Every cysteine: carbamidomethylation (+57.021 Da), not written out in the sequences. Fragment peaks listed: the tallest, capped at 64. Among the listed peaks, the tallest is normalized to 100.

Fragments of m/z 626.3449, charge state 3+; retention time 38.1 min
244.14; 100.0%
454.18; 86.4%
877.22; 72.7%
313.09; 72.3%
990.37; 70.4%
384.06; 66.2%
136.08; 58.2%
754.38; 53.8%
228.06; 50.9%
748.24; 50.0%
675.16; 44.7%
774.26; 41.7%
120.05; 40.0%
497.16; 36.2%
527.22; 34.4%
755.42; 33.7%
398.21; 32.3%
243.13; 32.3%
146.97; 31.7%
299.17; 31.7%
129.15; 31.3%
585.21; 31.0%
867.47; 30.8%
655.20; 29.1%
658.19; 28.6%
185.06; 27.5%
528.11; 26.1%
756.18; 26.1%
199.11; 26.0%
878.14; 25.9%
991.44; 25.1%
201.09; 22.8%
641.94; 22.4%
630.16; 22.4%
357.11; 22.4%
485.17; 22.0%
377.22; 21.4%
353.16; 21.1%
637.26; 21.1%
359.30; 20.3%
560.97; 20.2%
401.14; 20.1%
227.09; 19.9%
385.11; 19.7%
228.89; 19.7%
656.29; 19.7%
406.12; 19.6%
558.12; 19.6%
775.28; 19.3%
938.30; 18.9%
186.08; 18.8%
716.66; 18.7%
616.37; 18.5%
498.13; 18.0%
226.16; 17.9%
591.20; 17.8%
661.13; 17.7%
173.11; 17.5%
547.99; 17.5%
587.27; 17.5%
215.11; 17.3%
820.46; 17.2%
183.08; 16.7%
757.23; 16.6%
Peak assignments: 146.97 y(1) | 244.14 y(2) | 357.11 y(3) | 454.18 y(4) | 585.21 y(5) | 748.24 y(6) | 877.22 y(7) | 990.37 y(8) | 228.06 b(2) | 299.17 b(3) | 398.21 b(4) | 675.16 b(6) | 774.26 b(7) | 658.19 b(6)-NH3 | 136.08 imm(Y) | 775.28 b(7) 13C | 878.14 y(7) 13C | 991.44 y(8) 13C
Top hit: INAVYNVLLEYMPLPK
Probability: 99%
Alternatives: none close
PTMs: none
Precursor error: -2.1 ppm
Share of listed intensity explained: 41%
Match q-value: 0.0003
Protein match: Apoptosis inhibitor 5 homolog (cass, Q9V431)
Residues: 314-329
Protein's organism: Drosophila melanogaster

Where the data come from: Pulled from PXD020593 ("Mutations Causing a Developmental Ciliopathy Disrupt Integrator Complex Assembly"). Organisms in this study: Drosophila melanogaster and Homo sapiens. Sample conditions: strain: S2. Enzymatic digestion was performed using trypsin. The instrument in this experiment was Orbitrap Fusion. Fragment tolerance: 0.5 m/z.